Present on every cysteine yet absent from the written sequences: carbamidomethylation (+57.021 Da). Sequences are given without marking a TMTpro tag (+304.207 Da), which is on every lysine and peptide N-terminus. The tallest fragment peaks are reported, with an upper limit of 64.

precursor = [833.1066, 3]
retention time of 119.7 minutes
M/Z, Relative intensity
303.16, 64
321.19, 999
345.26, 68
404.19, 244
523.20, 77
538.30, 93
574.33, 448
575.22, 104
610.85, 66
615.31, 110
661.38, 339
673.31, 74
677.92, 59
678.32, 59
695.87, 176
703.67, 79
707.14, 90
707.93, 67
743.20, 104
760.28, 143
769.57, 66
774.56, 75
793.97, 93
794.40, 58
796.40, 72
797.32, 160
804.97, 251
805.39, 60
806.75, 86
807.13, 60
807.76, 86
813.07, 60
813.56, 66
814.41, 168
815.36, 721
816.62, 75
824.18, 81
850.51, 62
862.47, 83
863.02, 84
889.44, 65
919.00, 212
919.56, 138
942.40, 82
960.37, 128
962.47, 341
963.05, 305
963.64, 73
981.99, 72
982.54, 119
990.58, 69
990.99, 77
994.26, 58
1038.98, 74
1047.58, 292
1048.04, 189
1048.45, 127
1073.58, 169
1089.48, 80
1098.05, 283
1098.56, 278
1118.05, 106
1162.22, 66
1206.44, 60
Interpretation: QLGIEEVFTSEADLSGITGAR
Conf.: fairly high, 90%
Could also be: -
Formula: C102[13C]7H178N26[15N]2O38 | Monoisotopic mass: 2496.3032 Da | Error: -2.1 ppm | Share of listed intensity explained: 40% | Bonds covered: 11 of 20 | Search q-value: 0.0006 | From protein: Serpin domain-containing protein (EGK_18506, A0A5K1UMZ5)
Ions assigned: 303.16 = y(3); 404.19 = y(4); 574.33 = y(6); 661.38 = y(7); 774.56 = y(8); 889.44 = y(9); 960.37 = y(10); 1089.48 = y(11); 1073.58 = b(7); 769.57 = b(11)++; 804.97 = b(12)++; 862.47 = b(13)++; 919.00 = b(14)++; 962.47 = b(15)++; 990.99 = b(16)++; 1047.58 = b(17)++; 1098.05 = b(18)++; 1162.22 = b(20)++; 695.87 = b(10)-H2O++; 760.28 = b(11)-H2O++; 981.99 = b(16)-H2O++; 575.22 = y(6) 13C

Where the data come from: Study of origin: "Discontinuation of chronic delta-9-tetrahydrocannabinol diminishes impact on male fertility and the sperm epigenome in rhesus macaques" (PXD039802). The sample material stems from Macaca mulatta. Sample conditions: run type: fraction series; material: seminal fluid; mixed conditions: pre-THC, moderate THC, heavy THC and post-discontinuation samples plus pooled reference. Proteins were subjected to digestion with trypsin. Acquisition was done on Orbitrap Fusion. The fragment scans are low resolution (about ±0.5 m/z).